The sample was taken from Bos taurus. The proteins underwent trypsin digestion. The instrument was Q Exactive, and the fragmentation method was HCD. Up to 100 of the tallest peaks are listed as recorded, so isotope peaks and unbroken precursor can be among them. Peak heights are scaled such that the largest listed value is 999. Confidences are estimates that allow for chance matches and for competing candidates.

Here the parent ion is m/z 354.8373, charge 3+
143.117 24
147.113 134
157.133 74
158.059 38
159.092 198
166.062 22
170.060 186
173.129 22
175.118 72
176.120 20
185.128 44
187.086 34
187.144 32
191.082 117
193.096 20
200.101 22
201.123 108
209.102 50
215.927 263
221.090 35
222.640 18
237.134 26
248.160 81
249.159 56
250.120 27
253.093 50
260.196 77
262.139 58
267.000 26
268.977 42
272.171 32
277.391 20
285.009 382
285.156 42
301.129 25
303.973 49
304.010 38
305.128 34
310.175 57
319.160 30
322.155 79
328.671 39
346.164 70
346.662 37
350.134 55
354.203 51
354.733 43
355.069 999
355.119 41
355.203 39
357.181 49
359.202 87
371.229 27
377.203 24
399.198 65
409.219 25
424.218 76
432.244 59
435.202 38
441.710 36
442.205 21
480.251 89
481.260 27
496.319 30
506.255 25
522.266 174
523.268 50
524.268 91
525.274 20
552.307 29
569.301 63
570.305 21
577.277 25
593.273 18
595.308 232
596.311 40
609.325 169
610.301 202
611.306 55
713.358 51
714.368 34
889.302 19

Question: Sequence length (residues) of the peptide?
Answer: 9 residues long.

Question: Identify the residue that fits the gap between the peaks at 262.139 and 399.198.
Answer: gap=137.059; residue=histidine (H); residue mass=137.059

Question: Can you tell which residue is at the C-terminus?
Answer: Lysine [K].

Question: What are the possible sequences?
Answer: YWGSGLHDK (prob. 0.99)

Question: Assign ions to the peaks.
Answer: y1 = 147.11, imm W = 159.09, y3^2+ = 200.10, y2 = 262.14, y5^2+ = 285.16, a2 = 322.16, y6^2+ = 328.67, y7^2+ = 357.18, y3 = 399.20, y8-NH3^2+ = 441.71, y5 = 569.30, y5 M+1 = 570.31, y7 = 713.36, y7 M+1 = 714.37